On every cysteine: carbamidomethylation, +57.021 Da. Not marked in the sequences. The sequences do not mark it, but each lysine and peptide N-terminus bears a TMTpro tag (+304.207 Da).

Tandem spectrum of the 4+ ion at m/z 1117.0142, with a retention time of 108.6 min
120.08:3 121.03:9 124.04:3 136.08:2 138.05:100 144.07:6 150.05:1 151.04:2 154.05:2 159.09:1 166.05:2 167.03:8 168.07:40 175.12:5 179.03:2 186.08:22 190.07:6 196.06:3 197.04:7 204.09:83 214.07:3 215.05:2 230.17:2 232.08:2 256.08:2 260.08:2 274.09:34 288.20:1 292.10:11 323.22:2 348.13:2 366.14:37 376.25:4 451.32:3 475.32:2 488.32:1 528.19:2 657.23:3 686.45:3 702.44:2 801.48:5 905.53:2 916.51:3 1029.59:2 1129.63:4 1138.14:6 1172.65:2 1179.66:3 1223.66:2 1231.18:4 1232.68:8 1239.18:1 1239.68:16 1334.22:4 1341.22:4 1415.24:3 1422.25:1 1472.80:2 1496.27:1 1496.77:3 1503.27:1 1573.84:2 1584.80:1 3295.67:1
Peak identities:
m/z 175.12: y1 +R
m/z 288.20: y2 +I
m/z 488.32: y4 +SL
m/z 686.45: y6 +VV
m/z 801.48: y7 +D
m/z 916.51: y8 +D
m/z 1029.59: y9 +I
m/z 1472.80: y13
m/z 1573.84: y14 +T
m/z 376.25: b1 +A
m/z 475.32: b2 +V
m/z 702.44: b4 +NI
m/z 1239.68: y11-NH3
m/z 138.05: HexNAc fragment oxonium
m/z 144.07: HexNAc fragment oxonium
m/z 168.07: HexNAc-2H2O oxonium
m/z 186.08: HexNAc-H2O oxonium
m/z 204.09: HexNAc oxonium
m/z 274.09: NeuAc-H2O oxonium
m/z 292.10: NeuAc oxonium
m/z 366.14: HexHexNAc oxonium
m/z 528.19: Hex2HexNAc oxonium
m/z 657.23: HexHexNAcNeuAc oxonium
m/z 1138.14: Y0++
m/z 1341.22: Y2++
m/z 1422.25: Y3++
m/z 1503.27: Y4++
Leading candidate: AVNITSENLIDDVVSLIR with an N-glycan of about 2190 Da, composition not settled [0.90]

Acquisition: The specimen is from Homo sapiens. Protease: trypsin. Instrument = Orbitrap Exploris 480; fragmentation = HCD.